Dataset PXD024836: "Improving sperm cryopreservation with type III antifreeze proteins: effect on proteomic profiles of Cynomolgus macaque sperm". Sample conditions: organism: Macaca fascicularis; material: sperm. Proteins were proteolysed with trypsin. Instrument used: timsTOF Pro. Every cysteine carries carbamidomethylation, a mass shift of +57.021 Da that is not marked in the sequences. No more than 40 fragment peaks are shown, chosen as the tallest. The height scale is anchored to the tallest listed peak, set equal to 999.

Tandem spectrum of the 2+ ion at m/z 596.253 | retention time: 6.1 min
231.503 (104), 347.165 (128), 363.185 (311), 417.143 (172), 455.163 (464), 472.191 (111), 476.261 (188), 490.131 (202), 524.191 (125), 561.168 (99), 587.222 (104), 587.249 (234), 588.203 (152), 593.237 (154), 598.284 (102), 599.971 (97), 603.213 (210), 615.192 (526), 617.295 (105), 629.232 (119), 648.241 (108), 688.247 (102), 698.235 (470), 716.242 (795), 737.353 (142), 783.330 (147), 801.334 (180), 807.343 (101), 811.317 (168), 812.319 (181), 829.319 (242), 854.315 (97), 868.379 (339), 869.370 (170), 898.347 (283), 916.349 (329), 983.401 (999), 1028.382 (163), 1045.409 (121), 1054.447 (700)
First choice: HADMCTLSEK - near certain, 99%
Modifications: only the fixed ones
Molecular formula: C47H78N14O18S2
Stretches of unproven order: none
Annotated peaks: 983.40 (y8), 716.24 (b6), 1054.45 (y9), 615.19 (b5), 698.24 (b6-H2O), 455.16 (b4), 868.38 (y7), 916.35 (b8), 363.19 (y3), 898.35 (b8-H2O), 829.32 (b7), 587.25 (parent-H2O²⁺), 476.26 (y4), 811.32 (b7-H2O), 737.35 (y6), 1045.41 (b9), 688.25 (a6)